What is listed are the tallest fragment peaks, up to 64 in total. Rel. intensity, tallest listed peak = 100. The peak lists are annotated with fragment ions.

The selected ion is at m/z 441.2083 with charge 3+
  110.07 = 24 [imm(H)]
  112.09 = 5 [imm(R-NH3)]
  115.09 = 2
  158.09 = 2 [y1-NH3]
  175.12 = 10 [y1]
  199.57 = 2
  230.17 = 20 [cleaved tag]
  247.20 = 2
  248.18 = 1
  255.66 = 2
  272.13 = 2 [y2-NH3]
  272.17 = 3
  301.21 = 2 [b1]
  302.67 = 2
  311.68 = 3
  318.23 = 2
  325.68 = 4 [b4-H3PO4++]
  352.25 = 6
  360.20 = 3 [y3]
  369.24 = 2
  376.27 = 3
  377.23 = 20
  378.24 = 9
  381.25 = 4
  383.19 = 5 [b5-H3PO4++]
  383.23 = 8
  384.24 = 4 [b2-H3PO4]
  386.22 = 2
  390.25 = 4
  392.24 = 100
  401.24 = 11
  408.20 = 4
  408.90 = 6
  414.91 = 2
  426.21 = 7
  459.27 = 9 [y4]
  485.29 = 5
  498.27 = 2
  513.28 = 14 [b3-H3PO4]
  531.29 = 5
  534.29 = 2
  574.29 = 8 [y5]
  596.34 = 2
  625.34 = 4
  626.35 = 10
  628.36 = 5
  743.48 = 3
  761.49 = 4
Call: (tmt)-AT(ph)EHDVANR
Confidence: almost certain
PTMs: a TMT 6/10/11-plex tag on the N-terminus and phosphorylation on T2; Cleavages seen: 5 of 8; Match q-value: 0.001; Taxon: Chlamydomonas reinhardtii; Neutral mass: 1320.603 Da

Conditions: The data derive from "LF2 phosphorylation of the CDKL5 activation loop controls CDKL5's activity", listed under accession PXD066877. The biological source of the sample is Chlamydomonas reinhardtii. Recorded for this sample: method: TMT 6-plex, Q Exactive Plus. Protease used: trypsin. Fragmentation type: HCD.